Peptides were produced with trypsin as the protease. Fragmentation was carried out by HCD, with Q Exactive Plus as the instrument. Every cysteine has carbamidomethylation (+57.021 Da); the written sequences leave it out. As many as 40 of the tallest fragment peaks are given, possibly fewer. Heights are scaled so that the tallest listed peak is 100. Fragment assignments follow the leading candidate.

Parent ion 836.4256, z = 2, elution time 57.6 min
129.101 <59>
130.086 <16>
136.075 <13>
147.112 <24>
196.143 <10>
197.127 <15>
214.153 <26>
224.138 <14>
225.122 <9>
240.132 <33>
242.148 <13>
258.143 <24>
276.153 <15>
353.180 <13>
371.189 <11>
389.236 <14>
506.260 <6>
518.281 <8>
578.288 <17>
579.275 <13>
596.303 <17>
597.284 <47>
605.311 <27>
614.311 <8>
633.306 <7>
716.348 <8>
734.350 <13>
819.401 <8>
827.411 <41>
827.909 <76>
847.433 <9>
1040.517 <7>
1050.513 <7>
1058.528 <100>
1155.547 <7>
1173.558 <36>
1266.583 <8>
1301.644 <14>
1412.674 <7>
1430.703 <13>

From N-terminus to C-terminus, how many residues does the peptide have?
Residue count: 14.

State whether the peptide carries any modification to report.
No, none.

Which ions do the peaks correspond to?
ion	m/z
y1-H2O	129.101
y1-NH3	130.086
y1	147.112
a2	214.153
b2-H2O	224.138
b2-NH3	225.122
b2	242.148
y2-H2O	258.143
y2	276.153
b3-H2O	353.180
b3	371.189
y3	389.236
y4	518.281
b5-H2O	596.303
b5-NH3	597.284
y5	605.311
b5	614.311
y6	734.350
prec-H2O++	827.411
prec-NH3++	827.909
y7	847.433
y9-H2O	1040.517
y9	1058.528
y10-H2O	1155.547
y10	1173.558
b11-NH3	1266.583
y11	1301.644
y12-H2O	1412.674

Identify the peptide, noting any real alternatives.
1. QLEKDPNLESELEK (0.99)